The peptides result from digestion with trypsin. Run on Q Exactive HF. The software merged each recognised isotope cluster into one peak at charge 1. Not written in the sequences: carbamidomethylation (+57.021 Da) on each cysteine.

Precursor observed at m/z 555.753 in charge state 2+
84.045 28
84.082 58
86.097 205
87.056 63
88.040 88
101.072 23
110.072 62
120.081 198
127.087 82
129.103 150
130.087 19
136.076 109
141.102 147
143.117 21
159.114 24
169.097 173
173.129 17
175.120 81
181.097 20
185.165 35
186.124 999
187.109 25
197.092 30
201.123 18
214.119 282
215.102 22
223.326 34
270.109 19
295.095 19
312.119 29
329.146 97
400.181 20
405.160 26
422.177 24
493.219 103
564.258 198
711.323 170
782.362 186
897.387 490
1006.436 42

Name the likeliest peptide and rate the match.
1. NVDAFAACSR (confidence 0.99)

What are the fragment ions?
  87.056 a1+
  88.040 D immonium
  120.081 F immonium
  175.120 y1+
  186.124 a2+
  187.109 internal VD-CO
  197.092 b2-NH3+
  214.119 b2+
  215.102 internal VD
  312.119 b3-NH3+
  329.146 b3+
  400.181 b4+
  405.160 y3-NH3+
  422.177 y3+
  493.219 y4+
  564.258 y5+
  711.323 y6+
  782.362 y7+
  897.387 y8+

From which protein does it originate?
Proteasome subunit alpha type (VDGE_08391, A0A444RNK4), residues 175 to 184 (other genes whose proteins hold it: 1).

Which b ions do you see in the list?
b2, b3 and b4.

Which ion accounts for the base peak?
It is a2+ at m/z 186.124: the first 2 residues (NV), charge 1+, minus CO.